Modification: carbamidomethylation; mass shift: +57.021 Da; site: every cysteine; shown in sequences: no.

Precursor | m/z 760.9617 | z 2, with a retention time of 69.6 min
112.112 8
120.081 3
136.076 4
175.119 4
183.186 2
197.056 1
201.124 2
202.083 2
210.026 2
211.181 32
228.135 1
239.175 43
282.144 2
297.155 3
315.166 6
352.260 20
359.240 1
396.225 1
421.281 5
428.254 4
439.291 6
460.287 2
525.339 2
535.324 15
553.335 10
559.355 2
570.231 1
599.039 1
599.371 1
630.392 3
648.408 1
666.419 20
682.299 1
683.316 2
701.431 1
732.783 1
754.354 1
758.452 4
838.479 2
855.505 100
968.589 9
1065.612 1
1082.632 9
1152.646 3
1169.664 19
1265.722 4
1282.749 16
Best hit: [Delta:H(2)C(2)]-VLLSNLPGAAVTAIR (confidence 85%)
PTMs: an acetaldehyde adduct on the N-terminus; Protein's organism: Synechocystis sp.; Order not shown by the fragments: V1-L2, A13-I14
Labelled peaks: {"175.119": "y1", "359.240": "y3", "460.287": "y4", "559.355": "y5", "630.392": "y6", "701.431": "y7", "758.452": "y8", "855.505": "y9", "428.254": "y9 2+", "968.589": "y10", "1082.632": "y11", "1169.664": "y12", "1282.749": "y13", "239.175": "b2", "352.260": "b3", "439.291": "b4", "553.335": "b5", "666.419": "b6", "838.479": "y9-NH3", "1065.612": "y11-NH3", "1152.646": "y12-NH3", "1265.722": "y13-NH3", "421.281": "b4-H2O", "535.324": "b5-H2O", "648.408": "b6-H2O", "211.181": "a2", "525.339": "a5", "201.124": "internal LS", "202.083": "internal SN", "228.135": "internal NL", "297.155": "internal PGAA", "315.166": "internal LSN", "396.225": "internal PGAAV"}

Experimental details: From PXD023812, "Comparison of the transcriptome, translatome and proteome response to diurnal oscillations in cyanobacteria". Sample: Synechocystis sp. PCC 6803 substr. GT-I. Conditions of this sample: strain: PCC 6803 substrain GT-I; material: cells; medium: BG-11; setting: turbidostat photobioreactor, artificial day-night light regime, 7% CO2. Proteins were proteolysed with trypsin. Instrument: Q Exactive HF (fragmentation by HCD).